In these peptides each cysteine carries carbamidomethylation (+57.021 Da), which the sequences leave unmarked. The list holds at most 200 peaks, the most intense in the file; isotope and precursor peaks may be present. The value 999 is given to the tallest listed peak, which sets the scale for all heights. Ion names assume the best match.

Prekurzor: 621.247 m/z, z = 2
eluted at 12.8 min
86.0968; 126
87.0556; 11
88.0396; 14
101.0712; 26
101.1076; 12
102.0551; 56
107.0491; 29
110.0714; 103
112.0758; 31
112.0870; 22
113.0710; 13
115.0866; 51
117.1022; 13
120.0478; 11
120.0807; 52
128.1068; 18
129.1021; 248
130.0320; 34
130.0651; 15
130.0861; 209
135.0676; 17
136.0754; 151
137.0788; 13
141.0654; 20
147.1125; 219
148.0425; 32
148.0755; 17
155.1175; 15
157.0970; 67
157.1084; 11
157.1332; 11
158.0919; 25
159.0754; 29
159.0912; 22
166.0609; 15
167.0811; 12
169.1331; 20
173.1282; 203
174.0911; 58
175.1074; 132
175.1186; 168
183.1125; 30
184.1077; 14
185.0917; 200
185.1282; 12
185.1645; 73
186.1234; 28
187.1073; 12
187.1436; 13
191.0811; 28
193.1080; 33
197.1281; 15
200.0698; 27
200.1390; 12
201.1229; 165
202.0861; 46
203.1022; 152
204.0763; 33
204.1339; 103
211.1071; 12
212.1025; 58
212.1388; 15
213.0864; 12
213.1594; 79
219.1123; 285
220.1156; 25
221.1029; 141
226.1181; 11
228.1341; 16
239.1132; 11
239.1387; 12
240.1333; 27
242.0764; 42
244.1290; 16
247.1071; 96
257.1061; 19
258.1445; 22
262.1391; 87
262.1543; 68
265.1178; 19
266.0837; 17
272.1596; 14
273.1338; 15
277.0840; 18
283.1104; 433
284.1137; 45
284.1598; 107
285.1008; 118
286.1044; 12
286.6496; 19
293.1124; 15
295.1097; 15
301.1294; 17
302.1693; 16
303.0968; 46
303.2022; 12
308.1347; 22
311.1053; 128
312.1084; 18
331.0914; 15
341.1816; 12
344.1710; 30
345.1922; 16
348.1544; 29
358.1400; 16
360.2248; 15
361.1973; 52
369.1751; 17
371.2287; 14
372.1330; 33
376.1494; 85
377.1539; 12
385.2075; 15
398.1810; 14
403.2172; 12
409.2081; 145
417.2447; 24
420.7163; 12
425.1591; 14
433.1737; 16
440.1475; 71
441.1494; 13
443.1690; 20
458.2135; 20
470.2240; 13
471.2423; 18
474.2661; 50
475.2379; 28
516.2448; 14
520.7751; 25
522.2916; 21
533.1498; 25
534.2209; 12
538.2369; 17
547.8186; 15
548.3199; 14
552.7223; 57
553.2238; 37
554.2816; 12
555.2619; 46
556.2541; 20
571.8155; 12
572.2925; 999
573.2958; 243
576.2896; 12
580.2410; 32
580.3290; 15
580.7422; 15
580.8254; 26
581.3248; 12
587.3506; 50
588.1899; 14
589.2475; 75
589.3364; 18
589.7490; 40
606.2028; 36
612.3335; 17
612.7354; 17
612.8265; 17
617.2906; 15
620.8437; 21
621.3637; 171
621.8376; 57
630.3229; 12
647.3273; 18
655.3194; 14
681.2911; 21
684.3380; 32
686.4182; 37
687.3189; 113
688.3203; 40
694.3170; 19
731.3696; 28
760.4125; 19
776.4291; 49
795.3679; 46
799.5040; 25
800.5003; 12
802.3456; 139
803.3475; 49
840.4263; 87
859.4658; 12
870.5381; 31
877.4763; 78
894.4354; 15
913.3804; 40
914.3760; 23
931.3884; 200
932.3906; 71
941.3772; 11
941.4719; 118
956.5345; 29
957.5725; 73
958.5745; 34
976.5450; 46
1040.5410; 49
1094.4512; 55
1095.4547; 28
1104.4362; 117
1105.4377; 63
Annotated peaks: 175.1186 = y1; 361.1973 = y2; 475.2379 = y3; 572.2925 = y4; 286.6496 = y4++; 687.3189 = y5; 802.3456 = y6; 931.3884 = y7; 1094.4512 = y8; 311.1053 = b2; 440.1475 = b3; 157.1084 = y1-H2O; 158.0919 = y1-NH3; 344.1710 = y2-NH3; 458.2135 = y3-NH3; 554.2816 = y4-H2O; 555.2619 = y4-NH3; 913.3804 = y7-H2O; 247.1071 = b2-CH4SO; 376.1494 = b3-CH4SO; 606.2028 = b5-CH4SO; 120.0478 = a1; 283.1104 = a2; 589.2475 = parent-CH4SO++; 612.7354 = parent-NH3++; 398.1810 = int. PNW; 87.0556 = imm(N); 88.0396 = imm(D); 102.0551 = imm(E); 112.0870 = imm(R-NH3); 136.0754 = imm(Y); 159.0912 = imm(W); 137.0788 = imm(Y) isotope; 284.1137 = a2 isotope; 312.1084 = b2 isotope; 377.1539 = b3-CH4SO isotope; 441.1494 = b3 isotope; 573.2958 = y4 isotope; 589.7490 = parent-CH4SO++ isotope; 688.3203 = y5 isotope; 803.3475 = y6 isotope; 914.3760 = y7-H2O isotope; 932.3906 = y7 isotope; 1095.4547 = y8 isotope
Peptide matches:
* M(+15.99)YEDDPNWR (99%)
PTMs: oxidation on M1
Monoisotopic mass: 1240.4819 Da
Explained intensity: 36%
Backbone bonds with an ion: 8 of 8

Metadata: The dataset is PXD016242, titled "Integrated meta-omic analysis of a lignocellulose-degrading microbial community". Conditions of this sample: organism: SEM1b microbial consortium (Ruminiclostridium thermocellum, Coprothermobacter proteolyticus, Methanothermobacter thermautotrophicus and others); material: cells from culture; medium: spruce cellulose medium; time: 18 h. Digestion of the proteins employed trypsin. Fragmentation: HCD; instrument: Q Exactive.